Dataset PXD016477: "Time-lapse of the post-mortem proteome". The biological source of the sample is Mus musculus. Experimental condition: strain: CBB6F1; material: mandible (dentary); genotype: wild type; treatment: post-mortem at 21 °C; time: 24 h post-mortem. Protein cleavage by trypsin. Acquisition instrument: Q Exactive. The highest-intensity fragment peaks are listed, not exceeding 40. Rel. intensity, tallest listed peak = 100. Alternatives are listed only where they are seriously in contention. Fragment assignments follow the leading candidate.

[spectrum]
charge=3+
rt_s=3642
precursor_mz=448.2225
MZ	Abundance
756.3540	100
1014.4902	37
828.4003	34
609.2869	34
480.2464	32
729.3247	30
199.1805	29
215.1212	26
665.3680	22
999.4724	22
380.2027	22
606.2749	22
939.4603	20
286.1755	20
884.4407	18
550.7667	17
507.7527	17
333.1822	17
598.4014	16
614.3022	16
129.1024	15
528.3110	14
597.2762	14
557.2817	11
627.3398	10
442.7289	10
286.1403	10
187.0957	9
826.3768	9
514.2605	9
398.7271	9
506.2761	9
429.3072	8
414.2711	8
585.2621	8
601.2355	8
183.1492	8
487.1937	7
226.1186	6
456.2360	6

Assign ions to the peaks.
mz,ion
333.1822,y3
480.2464,y4
609.2869,y5
756.3540,y6
884.4407,y7
442.7289,y7²⁺
999.4724,y8
550.7667,y9²⁺
129.1024,y1-H2O
606.2749,y10-H2O²⁺

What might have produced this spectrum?
LETDKFEFGEK
Assignment confidence: 99%

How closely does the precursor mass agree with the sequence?
Since the calculated m/z is 448.2224, the error works out to +0.3 ppm.

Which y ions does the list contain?
y3, y4, y5, y6, y7, y8 and y9.

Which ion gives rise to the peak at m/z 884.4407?
m/z 884.4407 is identified as y7, representing the last 7 residues (KFEFGEK), charge 1+.